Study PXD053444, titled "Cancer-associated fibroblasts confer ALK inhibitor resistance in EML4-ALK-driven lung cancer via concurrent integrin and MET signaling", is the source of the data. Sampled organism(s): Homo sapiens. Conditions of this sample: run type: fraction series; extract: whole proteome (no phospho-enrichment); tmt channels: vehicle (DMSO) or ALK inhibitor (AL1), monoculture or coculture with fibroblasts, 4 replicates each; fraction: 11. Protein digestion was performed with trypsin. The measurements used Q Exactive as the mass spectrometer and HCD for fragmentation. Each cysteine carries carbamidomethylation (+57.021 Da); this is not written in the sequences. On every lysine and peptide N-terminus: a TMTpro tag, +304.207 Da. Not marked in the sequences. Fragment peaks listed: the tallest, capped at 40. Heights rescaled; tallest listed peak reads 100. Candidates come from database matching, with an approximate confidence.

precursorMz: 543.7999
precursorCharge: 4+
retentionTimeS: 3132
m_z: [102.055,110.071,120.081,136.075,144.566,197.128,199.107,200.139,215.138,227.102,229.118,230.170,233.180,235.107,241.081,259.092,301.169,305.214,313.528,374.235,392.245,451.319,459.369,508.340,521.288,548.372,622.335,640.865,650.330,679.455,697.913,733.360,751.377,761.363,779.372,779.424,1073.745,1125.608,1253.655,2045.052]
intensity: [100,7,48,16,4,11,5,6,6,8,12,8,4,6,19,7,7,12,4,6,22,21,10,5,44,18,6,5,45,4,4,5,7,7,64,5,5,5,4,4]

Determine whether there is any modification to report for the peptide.
Negative.

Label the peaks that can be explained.
y1 +K = 451.319 | y2 +P = 548.372 | y8++ = 640.865 | b1 +S = 392.245 | b2 +E = 521.288 | b3 +E = 650.330 | b4 +E = 779.372 | b4-H2O = 761.363 | a3 = 622.335 | a4 = 751.377 | int. ID = 229.118 | int. EE-H2O = 241.081 | int. EE = 259.092 | imm. E = 102.055 | imm. F = 120.081 | cleaved tag = 305.214

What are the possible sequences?
SEEEIDFLRSNPK
Probability correct: 99%
Close rivals: none

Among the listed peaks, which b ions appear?
b1, b2, b3 and b4.

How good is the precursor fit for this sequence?
The deviation from the calculated m/z of 543.8003 is -0.7 ppm.

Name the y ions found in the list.
y1, y2 and y8.

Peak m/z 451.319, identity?
The annotation at m/z 451.319 is y1, which stands for the last residue (K), charge 1+.